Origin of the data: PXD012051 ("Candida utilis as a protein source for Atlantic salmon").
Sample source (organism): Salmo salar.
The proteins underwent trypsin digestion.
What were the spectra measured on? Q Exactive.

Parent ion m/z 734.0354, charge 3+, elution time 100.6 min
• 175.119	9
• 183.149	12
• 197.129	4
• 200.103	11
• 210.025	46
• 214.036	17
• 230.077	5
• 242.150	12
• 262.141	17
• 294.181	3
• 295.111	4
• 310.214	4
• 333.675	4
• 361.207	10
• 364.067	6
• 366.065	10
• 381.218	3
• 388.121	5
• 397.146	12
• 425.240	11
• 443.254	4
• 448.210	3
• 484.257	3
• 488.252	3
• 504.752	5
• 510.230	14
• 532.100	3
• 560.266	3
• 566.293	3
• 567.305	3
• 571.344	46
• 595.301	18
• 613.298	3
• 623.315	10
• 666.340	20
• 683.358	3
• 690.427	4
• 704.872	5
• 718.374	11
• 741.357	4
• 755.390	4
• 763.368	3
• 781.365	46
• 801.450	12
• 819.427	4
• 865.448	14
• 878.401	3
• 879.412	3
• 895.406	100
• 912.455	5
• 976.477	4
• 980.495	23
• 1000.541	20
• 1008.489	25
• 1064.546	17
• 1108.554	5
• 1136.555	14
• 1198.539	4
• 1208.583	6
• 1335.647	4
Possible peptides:
- [Gln->pyro-Glu]-QVRPMADNLQAQFM[Oxidation]PLVDK, probability 99%
Modifications: cyclisation to pyroglutamate on the N-terminus and oxidation on M14 | Calculated monoisotopic mass: 2199.0816 Da | Intensity explained: 69% | Protein match: Type-4 ice-structuring protein LS-12 (AFP4, B9EPP5) | Position in protein: 93-111 | Organism: Salmo salar | Neutral mass: 2199.084 Da
What each peak is:
  200.103 internal QA
  230.077 internal DN
  242.150 internal LQ
  262.141 y2
  295.111 internal FM[Oxidation]
  310.214 internal PLV
  333.675 b6++
  361.207 y3
  425.240 internal PLVD
  448.210 b8++
  488.252 y8-H2O++
  504.752 b9++
  560.266 b10-NH3++
  567.305 a5
  571.344 y5
  595.301 b5
  666.340 b6
  718.374 y6
  781.365 b7
  801.450 y7-CH4SO
  865.448 y7
  895.406 b8
  976.477 y8-NH3
  980.495 a9
  1000.541 y9-CH4SO
  1008.489 b9
  1064.546 y9
  1108.554 a10
  1136.555 b10
  1335.647 b12